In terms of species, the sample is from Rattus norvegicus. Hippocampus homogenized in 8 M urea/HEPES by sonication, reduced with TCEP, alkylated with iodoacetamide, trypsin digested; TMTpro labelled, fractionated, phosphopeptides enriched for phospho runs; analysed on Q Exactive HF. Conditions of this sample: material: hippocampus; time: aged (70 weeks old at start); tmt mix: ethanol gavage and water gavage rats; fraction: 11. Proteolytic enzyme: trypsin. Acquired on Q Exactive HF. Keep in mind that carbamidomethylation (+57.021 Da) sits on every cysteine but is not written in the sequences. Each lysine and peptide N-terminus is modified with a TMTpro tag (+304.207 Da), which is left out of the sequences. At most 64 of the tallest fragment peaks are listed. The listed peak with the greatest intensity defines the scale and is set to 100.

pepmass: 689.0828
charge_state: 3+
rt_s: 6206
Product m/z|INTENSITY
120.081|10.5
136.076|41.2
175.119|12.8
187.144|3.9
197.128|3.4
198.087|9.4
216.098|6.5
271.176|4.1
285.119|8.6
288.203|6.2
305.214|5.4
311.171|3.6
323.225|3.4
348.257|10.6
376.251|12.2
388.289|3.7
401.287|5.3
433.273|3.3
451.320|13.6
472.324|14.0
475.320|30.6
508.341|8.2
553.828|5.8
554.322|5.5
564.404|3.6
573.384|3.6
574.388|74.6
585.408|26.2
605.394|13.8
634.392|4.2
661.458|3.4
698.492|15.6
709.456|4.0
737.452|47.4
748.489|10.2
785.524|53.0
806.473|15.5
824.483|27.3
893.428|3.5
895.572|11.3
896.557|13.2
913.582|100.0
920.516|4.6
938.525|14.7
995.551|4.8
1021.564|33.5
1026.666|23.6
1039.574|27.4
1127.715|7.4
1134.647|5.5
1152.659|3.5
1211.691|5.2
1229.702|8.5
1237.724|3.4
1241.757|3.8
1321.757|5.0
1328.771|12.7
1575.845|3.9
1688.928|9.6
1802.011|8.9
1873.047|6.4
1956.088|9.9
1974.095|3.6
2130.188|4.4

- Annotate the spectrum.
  [(913.582, "y8+"), (574.388, "b3+"), (785.524, "y7+"), (737.452, "b4+"), (136.076, "immonium Y"), (1021.564, "b7-H2O+"), (475.320, "b2+"), (1039.574, "b7+"), (824.483, "b5+"), (585.408, "y5+"), (1026.666, "y9+"), (698.492, "y6+"), (806.473, "b5-H2O+"), (938.525, "b6+"), (472.324, "y4+"), (896.557, "y8-NH3+"), (175.119, "y1+"), (376.251, "b1+"), (895.572, "y8-H2O+"), (348.257, "a1+"), (198.087, "int(NT-H2O)"), (1127.715, "y10+"), (216.098, "int(NT)"), (288.203, "y2+"), (1134.647, "b8-H2O+"), (305.214, "intact tag"), (401.287, "y3+"), (920.516, "b6-H2O+"), (271.176, "y2-NH3+"), (709.456, "a4+"), (1241.757, "y11+"), (1152.659, "b8+")]

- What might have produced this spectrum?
  AVVYSNTIQSIIAIIR (confidence 0.99)

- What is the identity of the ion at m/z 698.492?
  For m/z 698.492, the assignment is y6+: the last 6 residues (IIAIIR), charge 1+.

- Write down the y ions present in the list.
  y1, y2, y3, y4, y5, y6, y7, y8, y9, y10 and y11.

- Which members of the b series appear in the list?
  b1, b2, b3, b4, b5, b6, b7 and b8.